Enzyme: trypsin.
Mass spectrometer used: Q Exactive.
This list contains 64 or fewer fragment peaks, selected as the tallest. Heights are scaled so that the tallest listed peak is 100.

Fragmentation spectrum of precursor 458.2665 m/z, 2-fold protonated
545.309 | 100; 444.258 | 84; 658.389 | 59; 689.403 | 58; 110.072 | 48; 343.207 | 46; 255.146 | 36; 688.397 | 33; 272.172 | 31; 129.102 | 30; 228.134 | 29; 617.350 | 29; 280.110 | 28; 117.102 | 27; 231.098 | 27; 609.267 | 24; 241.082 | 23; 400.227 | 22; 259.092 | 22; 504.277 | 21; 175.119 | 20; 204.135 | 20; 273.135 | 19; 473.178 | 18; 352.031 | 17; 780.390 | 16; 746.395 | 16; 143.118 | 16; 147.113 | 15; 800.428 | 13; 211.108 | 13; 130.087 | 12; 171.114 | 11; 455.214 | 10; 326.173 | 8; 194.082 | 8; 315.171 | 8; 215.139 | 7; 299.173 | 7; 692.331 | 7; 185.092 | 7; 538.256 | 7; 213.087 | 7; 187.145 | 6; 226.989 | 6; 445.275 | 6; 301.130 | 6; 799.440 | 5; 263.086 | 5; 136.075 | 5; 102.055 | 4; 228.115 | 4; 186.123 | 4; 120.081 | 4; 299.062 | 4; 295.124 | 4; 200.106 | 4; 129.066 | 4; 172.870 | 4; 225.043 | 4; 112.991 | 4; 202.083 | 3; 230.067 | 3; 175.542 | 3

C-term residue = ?
The residue is lysine (K).

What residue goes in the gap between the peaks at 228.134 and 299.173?
The gap comes to 71.039. The residue that fits is alanine (A), residue mass 71.037.

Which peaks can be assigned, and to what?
[(129.10, "y1-H2O"), (130.09, "y1-NH3"), (147.11, "y1"), (186.12, "y2-H2O"), (204.14, "y2"), (211.11, "b2-NH3"), (228.13, "b2"), (299.17, "b3"), (504.28, "y5"), (617.35, "y6"), (688.40, "y7"), (799.44, "y8-NH3")]

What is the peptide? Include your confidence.
VQAINSVGK
Estimated confidence: high

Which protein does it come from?
Contactin (Cont, Q9VN14), residues 1129 to 1137; it is shared, with other genes numbering 1.

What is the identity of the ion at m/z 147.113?
m/z 147.113 is assigned as y1, that is, the last residue (K), charge 1+.

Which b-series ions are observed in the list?
b2 and b3.